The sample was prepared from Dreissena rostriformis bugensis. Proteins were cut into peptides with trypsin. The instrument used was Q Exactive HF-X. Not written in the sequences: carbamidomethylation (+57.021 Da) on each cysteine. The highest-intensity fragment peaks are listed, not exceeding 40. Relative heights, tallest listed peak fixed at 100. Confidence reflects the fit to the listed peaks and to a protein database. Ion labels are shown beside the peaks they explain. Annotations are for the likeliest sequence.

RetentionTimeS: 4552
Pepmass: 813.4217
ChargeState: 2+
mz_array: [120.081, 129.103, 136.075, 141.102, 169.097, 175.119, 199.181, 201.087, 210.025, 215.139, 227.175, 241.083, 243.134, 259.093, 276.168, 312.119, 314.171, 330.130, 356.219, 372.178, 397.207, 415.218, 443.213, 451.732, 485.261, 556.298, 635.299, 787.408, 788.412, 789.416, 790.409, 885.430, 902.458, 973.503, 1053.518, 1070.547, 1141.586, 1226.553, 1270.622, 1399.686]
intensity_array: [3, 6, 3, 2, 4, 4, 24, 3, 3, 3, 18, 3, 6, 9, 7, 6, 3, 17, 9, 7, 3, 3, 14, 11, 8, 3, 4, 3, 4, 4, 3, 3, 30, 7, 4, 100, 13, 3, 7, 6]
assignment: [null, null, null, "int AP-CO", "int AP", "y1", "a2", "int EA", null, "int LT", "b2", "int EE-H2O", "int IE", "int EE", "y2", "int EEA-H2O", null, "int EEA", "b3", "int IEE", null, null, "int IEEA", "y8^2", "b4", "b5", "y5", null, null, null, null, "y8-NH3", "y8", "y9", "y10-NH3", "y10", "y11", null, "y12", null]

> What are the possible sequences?
#1 IIEEAPAPGLTEETR	99%